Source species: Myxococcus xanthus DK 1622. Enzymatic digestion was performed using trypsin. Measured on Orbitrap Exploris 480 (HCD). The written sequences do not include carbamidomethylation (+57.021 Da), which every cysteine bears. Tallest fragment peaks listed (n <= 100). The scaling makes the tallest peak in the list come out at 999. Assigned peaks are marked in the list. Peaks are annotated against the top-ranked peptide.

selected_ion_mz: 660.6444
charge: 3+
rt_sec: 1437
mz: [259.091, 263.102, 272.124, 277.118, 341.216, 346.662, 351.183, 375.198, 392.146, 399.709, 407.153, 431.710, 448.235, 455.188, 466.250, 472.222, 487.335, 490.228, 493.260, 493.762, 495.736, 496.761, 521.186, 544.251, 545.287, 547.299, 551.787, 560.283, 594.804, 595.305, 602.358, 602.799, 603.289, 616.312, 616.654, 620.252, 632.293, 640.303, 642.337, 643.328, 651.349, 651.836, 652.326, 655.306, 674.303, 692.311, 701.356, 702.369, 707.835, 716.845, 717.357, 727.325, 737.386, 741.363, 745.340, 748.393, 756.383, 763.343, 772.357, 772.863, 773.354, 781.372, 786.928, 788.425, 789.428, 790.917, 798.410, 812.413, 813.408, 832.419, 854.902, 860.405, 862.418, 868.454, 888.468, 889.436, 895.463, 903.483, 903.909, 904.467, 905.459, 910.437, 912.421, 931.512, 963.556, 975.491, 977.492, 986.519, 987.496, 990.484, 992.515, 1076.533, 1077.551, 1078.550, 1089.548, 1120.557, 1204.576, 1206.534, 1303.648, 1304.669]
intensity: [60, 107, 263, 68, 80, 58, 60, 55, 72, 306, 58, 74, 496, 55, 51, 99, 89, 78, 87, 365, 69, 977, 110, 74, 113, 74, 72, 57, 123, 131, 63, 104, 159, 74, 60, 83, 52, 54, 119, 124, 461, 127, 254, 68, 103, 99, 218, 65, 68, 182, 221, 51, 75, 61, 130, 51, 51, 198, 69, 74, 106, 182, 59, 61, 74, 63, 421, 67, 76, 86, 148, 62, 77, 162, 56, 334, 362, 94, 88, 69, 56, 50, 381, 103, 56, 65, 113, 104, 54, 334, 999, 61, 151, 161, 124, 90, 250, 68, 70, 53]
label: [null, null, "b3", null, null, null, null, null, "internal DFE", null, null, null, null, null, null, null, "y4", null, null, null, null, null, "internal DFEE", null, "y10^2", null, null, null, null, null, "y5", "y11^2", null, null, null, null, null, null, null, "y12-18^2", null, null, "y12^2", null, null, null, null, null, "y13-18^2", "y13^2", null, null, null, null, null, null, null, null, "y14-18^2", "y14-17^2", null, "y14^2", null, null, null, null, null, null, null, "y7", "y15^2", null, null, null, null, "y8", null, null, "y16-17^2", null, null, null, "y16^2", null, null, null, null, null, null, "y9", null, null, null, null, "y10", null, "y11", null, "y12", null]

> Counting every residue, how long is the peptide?
18 amino acid residues.

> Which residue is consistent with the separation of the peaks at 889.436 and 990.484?
A difference of 101.048 is observed; it matches threonine (T), residue mass 101.048.

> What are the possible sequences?
GVDFEEVDVTGDDDLRAK, very high, 99%

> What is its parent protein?
Glutaredoxin (MXAN_4896, Q1D2S0), residues 26 to 43.

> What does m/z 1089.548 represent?
It is y10 at m/z 1089.548: the last 10 residues (VTGDDDLRAK), charge 1+.